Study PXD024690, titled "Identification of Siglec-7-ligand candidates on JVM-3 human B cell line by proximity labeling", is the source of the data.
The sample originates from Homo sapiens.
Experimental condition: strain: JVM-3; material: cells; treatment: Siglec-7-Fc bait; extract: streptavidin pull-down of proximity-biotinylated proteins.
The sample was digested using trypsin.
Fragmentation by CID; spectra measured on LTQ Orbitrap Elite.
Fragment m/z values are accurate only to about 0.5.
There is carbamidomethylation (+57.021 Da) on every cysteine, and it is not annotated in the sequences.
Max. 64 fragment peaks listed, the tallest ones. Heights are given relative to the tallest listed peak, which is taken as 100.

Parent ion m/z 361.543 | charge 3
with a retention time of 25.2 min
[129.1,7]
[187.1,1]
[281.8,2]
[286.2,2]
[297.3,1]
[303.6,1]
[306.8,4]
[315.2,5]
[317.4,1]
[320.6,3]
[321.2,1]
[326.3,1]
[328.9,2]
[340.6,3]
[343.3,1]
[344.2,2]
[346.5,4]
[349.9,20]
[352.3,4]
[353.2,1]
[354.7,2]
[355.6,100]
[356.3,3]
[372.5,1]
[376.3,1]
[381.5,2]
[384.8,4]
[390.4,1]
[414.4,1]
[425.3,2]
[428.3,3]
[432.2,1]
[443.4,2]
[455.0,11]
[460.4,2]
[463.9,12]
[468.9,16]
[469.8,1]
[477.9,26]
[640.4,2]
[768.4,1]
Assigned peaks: 355.6 -> parent-H2O+++; 468.9 -> b8++; 463.9 -> y8++; 455.0 -> y8-H2O++; 315.2 -> y3; 384.8 -> b6++; 320.6 -> b5++; 443.4 -> y4
Likeliest peptide: [Formyl]-KFQAHKPAK
Certainty: likely, 75%
Measured neutral mass: 1081.607 Da